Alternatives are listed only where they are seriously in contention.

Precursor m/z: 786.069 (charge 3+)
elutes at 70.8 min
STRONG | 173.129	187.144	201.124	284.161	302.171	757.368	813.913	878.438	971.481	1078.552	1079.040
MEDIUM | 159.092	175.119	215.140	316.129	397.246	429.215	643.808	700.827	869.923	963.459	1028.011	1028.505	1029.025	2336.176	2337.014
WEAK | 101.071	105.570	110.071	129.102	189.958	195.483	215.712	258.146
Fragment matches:
175.119	y1
643.808	y10^2+
700.827	y11^2+
757.368	y12^2+
813.913	y13^2+
878.438	y14^2+
971.481	y15^2+
1028.011	y16^2+
1078.552	y17^2+
201.124	b2
302.171	b3
869.923	y14-NH3^2+
284.161	b3-H2O
397.246	b4-H2O
173.129	a2
187.144	int. TI-CO
215.140	int. TI
316.129	int. WE
429.215	int. IWE
101.071	Q immonium
159.092	W immonium
1028.505	y16^2+ isotope
Best hit: TVTIWEIINSEYFTAEQRR (99%)
Calculated mass: 2355.1859 Da
Share of listed intensity explained: 85%
Bond coverage: 9 of 18
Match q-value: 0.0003
Protein match: Plectin (PLEC, Q15149)
Position in protein: 3058-3076
Protein's organism: Homo sapiens
Observed mass: 2355.185 Da
Residues the ladder does not order: T1-V2, S10-R18

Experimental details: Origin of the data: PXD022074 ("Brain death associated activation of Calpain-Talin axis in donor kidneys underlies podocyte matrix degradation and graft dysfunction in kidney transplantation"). The sample analysed here came from Homo sapiens. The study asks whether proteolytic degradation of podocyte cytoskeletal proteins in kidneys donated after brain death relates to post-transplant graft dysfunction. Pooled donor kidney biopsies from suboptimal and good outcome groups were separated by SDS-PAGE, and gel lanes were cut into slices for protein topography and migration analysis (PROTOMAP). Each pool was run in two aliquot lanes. Experimental condition: run type: fraction series; material: kidney cortex biopsy, pooled; fraction: gel slice 03. The proteins were cleaved with trypsin. Acquisition instrument: Q Exactive HF.